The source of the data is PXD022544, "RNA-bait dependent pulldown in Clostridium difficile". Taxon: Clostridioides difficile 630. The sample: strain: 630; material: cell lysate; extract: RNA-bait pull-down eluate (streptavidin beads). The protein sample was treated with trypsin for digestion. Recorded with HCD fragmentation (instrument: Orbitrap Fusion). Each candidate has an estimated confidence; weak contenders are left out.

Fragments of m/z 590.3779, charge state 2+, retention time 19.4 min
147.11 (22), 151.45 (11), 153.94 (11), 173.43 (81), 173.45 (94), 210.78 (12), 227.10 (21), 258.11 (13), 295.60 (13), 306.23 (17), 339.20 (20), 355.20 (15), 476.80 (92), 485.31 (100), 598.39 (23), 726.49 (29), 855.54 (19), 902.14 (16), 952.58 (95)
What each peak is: y1 +K 147.11, y5 485.31, y6 +I 598.39, y7 +K 726.49, y8 +E 855.54, y9 +P 952.58, y9++ 476.80, internal PE 227.10, internal IPAG 339.20, internal KPE 355.20
Putative IDs: {"VKPEKIPAGIK": "99%"}
Elemental formula: C55H98N14O14; Explained intensity: 62%; Bond coverage: 6 of 10; Protein match: Homoserine kinase (thrB, Q185Q8); Residues: 66-76; Organism: Clostridioides difficile; Stretches of unproven order: V1-K2, P7-I10